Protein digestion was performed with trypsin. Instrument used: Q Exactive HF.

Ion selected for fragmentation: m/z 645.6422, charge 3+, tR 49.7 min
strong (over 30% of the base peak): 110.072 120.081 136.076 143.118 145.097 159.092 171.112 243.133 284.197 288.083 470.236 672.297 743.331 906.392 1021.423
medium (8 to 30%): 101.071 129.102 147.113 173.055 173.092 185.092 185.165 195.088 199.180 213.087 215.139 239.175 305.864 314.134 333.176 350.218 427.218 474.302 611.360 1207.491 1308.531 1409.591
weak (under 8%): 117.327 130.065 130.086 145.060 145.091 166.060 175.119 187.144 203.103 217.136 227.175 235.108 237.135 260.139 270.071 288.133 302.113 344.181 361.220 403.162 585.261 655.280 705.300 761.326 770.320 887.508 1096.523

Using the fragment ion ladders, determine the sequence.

The neutral mass of the precursor (m/z 645.6422, 3+) is 1933.905 Da.

y-ion ladder, read starting at the C-terminus, from H2O plus a proton (19.018):
y1 147.113: +128.095 = K
y ion 333.176: +186.063 = maybe W, or A + D, or E + G; order not shown
y ion 470.236: +137.060 = H
y ion 585.261: +115.025 = D
y ion 672.297: +87.036 = S
y ion 743.331: +71.034 = A
y ion 906.392: +163.061 = Y
y ion 1021.423: +115.031 = D
y ion 1207.491: +186.068 = W
y ion 1308.531: +101.040 = T
y ion 1409.591: +101.060 = T
MH+ - last y ion: 525.32 = an unassigned stretch

b series, read from the N-terminus, starting from a proton (1.007):
b2 171.112: +170.105 = maybe A + V, or G + L/I; order not shown
b3 284.197: +113.085 = L/I

b 284.197 plus y 1409.591 differs from the neutral mass plus two protons by 242.13 = maybe E + L/I, or K + N; order not shown

That gives [gap 170.105]L[gap 242.13]TTWDYASDH[gap 186.063]K; these steps do not settle the rest. I and L are not distinguished.

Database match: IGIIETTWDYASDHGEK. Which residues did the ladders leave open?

Gap 170.105 -> IG (170.106)
Gap 242.13 -> IE (242.127)
Gap 186.063 -> GE (186.064)
Calculated mass 1933.906 Da; observed 1933.905 Da.

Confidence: almost certain
Peak assignments:
- immonium H, 110.07
- y1-H2O, 129.10
- y1-NH3, 130.09
- immonium Y, 136.08
- a2, 143.12
- y1, 147.11
- immonium W, 159.09
- b2, 171.11
- int. TT-H2O, 185.09
- int. HG, 195.09
- int. II-CO, 199.18
- int. TT, 203.10
- int. IE-CO, 215.14
- int. II, 227.18
- int. YA, 235.11
- int. IE, 243.13
- int. TW-CO, 260.14
- b3, 284.20
- int. TW, 288.13
- int. WD, 302.11
- y3, 333.18
- int. IET, 344.18
- int. TWD, 403.16
- y4, 470.24
- y5, 585.26
- y6, 672.30
- y12++, 705.30
- y7, 743.33
- y8, 906.39
- y9, 1021.42
- y10, 1207.49
- y11, 1308.53
- y12, 1409.59